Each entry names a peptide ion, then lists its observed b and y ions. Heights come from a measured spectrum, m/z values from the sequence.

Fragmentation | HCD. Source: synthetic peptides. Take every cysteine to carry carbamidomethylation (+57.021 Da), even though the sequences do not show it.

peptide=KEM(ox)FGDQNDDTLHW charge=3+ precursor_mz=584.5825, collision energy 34
203.094  164 "b3++", 205.097  1188 "y1", 258.145  581 "b2", 278.648  119 "y4++", 305.139  361 "b5++",
342.156  9999 "y2", 362.652  594 "b6++", 405.180  2856 "b3", 426.681  104 "b7++", 455.240  1815 "y3",
541.216  365 "b9++", 552.249  2295 "b4", 556.288  2241 "y4", 609.270  1595 "b5", 671.315  2384 "y5",
724.297  3896 "b6", 786.342  2002 "y6", 852.356  951 "b7", 900.385  1247 "y7", 966.399  131 "b8"

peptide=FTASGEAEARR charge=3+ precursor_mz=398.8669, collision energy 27
175.119  347 "y1", 201.632  151 "y3++", 249.123  535 "b2", 266.154  17 "y4++", 301.672  416 "y5++",
320.160  9 "b3", 331.220  15 "y2", 366.193  72 "y6++", 394.704  649 "y7++", 402.257  173 "y3",
438.220  2444 "y8++", 473.739  9999 "y9++", 524.263  5771 "y10++", 531.300  57 "y4", 602.337  116 "y5",
731.379  21 "y6", 788.401  65 "y7", 875.433  65 "y8"

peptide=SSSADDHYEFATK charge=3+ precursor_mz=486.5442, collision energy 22
147.113  386 "y1", 175.071  2303 "b2", 379.690  100 "y6++", 448.219  203 "y7++", 505.733  595 "y8++",
563.246  1227 "y9++", 595.309  296 "y5", 598.765  1810 "y10++", 642.281  9999 "y11++", 685.797  2210 "y12++",
758.372  200 "y6"

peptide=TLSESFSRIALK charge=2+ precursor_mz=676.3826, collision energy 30
147.113  2986 "y1", 215.139  4411 "b2", 260.197  2053 "y2", 302.171  1071 "b3", 331.234  822 "y3",
431.214  151 "b4", 444.318  205 "y4", 454.727  638 "b8++", 461.279  583 "y8++", 511.269  227 "b9++",
525.801  518 "y9++", 546.788  494 "b10++", 569.317  6440 "y10++", 600.419  185 "y5", 625.859  1728 "y11++",
687.451  1368 "y6", 834.520  1633 "y7", 908.447  806 "b8", 921.552  3596 "y8", 1021.531  880 "b9",
1050.594  2135 "y9", 1092.568  3125 "b10", 1137.626  9999 "y10", 1205.652  2810 "b11"

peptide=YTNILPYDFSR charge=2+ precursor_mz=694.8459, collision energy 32
175.119  383 "y1", 262.151  97 "y2", 265.118  735 "b2", 379.161  2248 "b3", 392.685  244 "y6++",
409.219  1572 "y3", 449.227  101 "y7++", 492.245  933 "b4", 524.246  245 "y4", 605.329  152 "b5",
687.310  278 "y5", 784.362  9999 "y6", 897.446  4318 "y7", 1010.531  926 "y8", 1124.573  1242 "y9",
1225.621  220 "y10"

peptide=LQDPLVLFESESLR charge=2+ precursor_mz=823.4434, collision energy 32
175.119  618 "y1", 242.150  3501 "b2", 288.203  189 "y2", 357.177  3444 "b3", 375.235  889 "y3",
454.230  449 "b4", 490.756  21 "y8++", 504.278  386 "y4", 567.314  691 "b5", 591.310  1972 "y5",
596.832  27 "y10++", 645.359  973 "y11++", 666.382  1410 "b6", 702.872  56 "y12++", 720.352  2248 "y6",
779.466  353 "b7", 867.421  6054 "y7", 926.535  56 "b8", 980.505  9999 "y8", 1079.573  3899 "y9",
1192.657  1081 "y10", 1289.710  8427 "y11", 1404.737  5019 "y12", 1532.796  51 "y13"

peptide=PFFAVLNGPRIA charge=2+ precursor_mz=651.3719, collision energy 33
203.139  858 "y2", 245.128  8178 "b2", 392.197  3982 "b3", 463.234  2946 "b4", 513.314  2854 "y5",
562.302  1841 "b5", 627.357  3371 "y6", 740.441  5107 "y7", 839.510  4604 "y8", 910.547  5834 "y9",
1057.615  9999 "y10", 1204.684  3242 "y11"

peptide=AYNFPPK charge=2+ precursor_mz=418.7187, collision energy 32
147.113  720 "y1", 235.108  1068 "b2", 244.166  2661 "y2", 341.218  9999 "y3", 349.151  479 "b3",
488.287  1172 "y4", 496.219  67 "b4", 602.330  1854 "y5", 765.393  699 "y6"

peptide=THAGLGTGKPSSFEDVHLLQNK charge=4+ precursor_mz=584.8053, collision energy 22
147.113  626 "y1", 239.114  4687 "b2", 261.156  319 "y2", 310.151  965 "b3", 367.172  266 "b4",
376.724  1243 "y6++", 412.225  1632 "b9++", 426.259  8969 "y7++", 480.257  641 "b5", 483.772  603 "y8++",
502.298  889 "y4", 505.260  2917 "y13+++", 537.278  331 "b6", 548.293  353 "y9++", 612.308  1741 "b18+++",
615.382  1333 "y5", 619.655  864 "y17+++", 621.317  464 "b13++", 650.002  400 "b19+++", 676.357  2376 "y19+++",
685.839  395 "b14++", 695.347  1114 "b8", 700.036  9999 "y20+++", 743.352  5463 "b15++", 752.441  478 "y6",
757.386  5073 "y13++", 792.886  597 "b16++", 823.442  637 "b9"

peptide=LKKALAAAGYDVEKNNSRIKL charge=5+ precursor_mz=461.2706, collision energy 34
132.102  2773 "y1", 242.186  1815 "b2", 260.197  2467 "y2", 277.705  600 "b5++", 313.223  2065 "b6++",
348.742  706 "b7++", 373.281  355 "y3", 384.261  1710 "b8++", 400.907  913 "y10+++", 401.236  584 "b12+++",
412.771  354 "b9++", 422.754  989 "y7++", 439.249  734 "y11+++", 441.318  3940 "b4", 486.801  5048 "y8++",
493.604  1533 "y12+++", 512.611  1833 "y13+++", 529.382  556 "y4", 536.290  1410 "y14+++", 551.322  4724 "y9++",
551.816  3247 "b11++", 554.402  1203 "b5", 600.857  4399 "y10++", 601.351  2922 "b12++", 616.414  1612 "y5",
625.440  1487 "b6", 658.370  9999 "y11++", 696.477  709 "b7", 730.457  2788 "y6", 739.902  2688 "y12++",
767.514  261 "b8", 768.412  8061 "y13++", 803.931  3615 "y14++", 824.535  669 "b9", 839.450  924 "y15++",
844.500  5532 "y7", 874.968  456 "y16++", 972.595  2257 "y8", 1101.637  1896 "y9", 1102.625  1069 "b11",
1200.706  271 "y10", 1315.733  420 "y11"